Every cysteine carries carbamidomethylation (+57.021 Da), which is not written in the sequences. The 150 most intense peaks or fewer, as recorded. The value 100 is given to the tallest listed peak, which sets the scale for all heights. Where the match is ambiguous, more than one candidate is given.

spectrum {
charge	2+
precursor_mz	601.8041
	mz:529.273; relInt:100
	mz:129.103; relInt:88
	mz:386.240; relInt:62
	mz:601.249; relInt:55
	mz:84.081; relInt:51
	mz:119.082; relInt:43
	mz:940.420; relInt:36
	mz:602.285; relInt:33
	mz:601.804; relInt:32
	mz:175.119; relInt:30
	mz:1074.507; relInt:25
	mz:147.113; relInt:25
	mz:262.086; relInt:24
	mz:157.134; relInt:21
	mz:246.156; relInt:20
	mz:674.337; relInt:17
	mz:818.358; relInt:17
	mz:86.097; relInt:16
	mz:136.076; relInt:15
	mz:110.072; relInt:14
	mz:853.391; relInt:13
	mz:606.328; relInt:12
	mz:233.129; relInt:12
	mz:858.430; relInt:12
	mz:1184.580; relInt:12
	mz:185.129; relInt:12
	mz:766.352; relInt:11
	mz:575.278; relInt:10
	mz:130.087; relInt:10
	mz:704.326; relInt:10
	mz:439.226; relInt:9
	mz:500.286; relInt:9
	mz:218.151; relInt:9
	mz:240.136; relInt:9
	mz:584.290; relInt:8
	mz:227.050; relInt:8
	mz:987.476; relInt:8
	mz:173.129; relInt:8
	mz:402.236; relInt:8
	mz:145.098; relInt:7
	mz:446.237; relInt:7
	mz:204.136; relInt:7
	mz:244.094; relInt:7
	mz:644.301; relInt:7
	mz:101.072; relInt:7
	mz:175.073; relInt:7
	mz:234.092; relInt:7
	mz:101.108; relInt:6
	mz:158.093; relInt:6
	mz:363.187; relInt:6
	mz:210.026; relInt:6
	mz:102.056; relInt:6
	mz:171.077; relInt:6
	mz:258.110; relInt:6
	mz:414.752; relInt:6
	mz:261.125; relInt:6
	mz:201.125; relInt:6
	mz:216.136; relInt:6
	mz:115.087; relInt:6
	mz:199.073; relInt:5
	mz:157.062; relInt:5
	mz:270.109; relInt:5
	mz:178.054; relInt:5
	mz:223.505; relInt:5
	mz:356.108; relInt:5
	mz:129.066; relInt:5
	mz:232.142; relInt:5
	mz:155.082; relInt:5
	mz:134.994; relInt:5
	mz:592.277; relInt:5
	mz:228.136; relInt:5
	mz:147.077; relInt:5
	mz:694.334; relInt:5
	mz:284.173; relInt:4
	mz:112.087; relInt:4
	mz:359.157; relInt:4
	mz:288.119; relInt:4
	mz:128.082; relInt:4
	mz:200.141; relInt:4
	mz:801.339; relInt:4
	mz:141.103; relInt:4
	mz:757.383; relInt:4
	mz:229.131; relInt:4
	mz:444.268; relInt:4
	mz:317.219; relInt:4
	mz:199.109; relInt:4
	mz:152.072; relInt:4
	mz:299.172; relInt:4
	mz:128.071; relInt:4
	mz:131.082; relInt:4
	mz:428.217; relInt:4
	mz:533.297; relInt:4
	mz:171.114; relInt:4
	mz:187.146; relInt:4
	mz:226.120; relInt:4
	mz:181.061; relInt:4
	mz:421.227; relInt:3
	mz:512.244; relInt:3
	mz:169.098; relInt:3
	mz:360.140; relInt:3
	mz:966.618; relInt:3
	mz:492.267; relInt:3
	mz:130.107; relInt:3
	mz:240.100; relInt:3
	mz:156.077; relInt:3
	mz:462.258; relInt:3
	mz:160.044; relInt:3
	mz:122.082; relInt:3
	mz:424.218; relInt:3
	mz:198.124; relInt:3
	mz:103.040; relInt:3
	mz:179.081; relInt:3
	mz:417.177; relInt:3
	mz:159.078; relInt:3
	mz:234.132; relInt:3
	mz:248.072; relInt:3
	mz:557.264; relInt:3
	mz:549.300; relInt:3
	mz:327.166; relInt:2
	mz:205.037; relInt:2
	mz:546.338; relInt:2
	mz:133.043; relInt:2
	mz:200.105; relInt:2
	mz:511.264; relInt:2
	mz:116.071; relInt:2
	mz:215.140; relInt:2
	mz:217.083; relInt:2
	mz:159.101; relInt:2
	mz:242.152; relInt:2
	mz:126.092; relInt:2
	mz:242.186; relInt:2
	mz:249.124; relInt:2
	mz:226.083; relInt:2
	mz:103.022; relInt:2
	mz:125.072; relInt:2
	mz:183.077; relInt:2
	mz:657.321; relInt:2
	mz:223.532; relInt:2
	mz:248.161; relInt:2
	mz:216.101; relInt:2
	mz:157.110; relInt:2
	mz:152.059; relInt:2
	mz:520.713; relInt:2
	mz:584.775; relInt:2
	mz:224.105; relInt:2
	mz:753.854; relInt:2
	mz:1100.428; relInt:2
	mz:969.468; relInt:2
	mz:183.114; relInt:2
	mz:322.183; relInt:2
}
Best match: KSETLDPQER
Probability: 99%
Mass error: -0.2 ppm | Intensity explained: 27% | Bonds covered: 7 of 9 | Protein: General negative regulator of transcription subunit 3 (NOT3, P06102) | Protein positions: 110-119 | Measured neutral mass: 1201.594 Da | Order taken from the database: P7-E9
Ion assignments:
* 175.119 = y1
* 529.273 = y4
* 644.301 = y5
* 757.383 = y6
* 858.430 = y7
* 987.476 = y8
* 1074.507 = y9
* 216.136 = b2
* 674.337 = b6
* 157.110 = y1-H2O
* 158.093 = y1-NH3
* 511.264 = y4-H2O
* 512.244 = y4-NH3
* 969.468 = y8-H2O
* 198.124 = b2-H2O
* 199.109 = b2-NH3
* 327.166 = b3-H2O
* 428.217 = b4-H2O
* 101.108 = a1
* 601.804 = parent++
* 84.081 = imm. K-NH3
* 86.097 = imm. L/I
* 101.072 = imm. Q
* 102.056 = imm. E
* 112.087 = imm. R-NH3

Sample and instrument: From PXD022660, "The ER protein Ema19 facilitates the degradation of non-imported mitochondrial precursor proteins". The study covers Chlamydomonas reinhardtii and Saccharomyces cerevisiae. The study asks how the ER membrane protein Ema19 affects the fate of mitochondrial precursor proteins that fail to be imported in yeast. Digestion enzyme: trypsin. The instrument used was Q Exactive HF. Fragments with a clear isotope pattern were recalculated as singly charged ions.